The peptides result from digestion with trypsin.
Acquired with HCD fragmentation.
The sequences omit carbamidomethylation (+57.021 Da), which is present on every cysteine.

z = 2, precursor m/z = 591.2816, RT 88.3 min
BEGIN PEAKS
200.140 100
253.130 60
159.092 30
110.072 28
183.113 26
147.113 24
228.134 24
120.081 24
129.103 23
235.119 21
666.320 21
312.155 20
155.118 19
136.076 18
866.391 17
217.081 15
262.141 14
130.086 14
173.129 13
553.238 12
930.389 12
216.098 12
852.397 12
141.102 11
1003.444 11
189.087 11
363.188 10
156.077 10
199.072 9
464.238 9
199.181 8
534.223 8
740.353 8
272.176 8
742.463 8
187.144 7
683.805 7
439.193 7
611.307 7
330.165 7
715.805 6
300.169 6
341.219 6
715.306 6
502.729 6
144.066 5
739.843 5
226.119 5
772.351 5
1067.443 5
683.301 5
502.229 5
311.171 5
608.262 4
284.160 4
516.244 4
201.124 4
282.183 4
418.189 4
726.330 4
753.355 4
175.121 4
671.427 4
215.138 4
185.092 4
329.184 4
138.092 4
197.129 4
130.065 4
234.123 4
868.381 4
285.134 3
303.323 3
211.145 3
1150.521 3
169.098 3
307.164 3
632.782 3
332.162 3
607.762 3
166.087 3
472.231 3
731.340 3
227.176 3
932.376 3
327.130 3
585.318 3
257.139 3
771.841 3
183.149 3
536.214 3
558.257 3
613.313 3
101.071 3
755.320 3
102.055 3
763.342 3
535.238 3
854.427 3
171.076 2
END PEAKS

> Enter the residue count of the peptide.
Length: 10 residues.

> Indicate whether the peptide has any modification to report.
No reportable modification.

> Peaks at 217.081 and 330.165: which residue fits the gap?
The two peaks differ by 113.084; this matches leucine or isoleucine (L/I), residue mass 113.084.

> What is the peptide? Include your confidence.
DTLWLNGEPH, probability 99%

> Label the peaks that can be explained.
mz,ion
156.077,y1
253.130,y2
439.193,y4
553.238,y5
666.320,y6
852.397,y7
217.081,b2
330.165,b3
516.244,b4
235.119,y2-H2O
536.214,y5-NH3
418.189,y7-NH3^2+
199.072,b2-H2O
312.155,b3-H2O
189.087,a2
102.055,imm E
110.072,imm H
159.092,imm W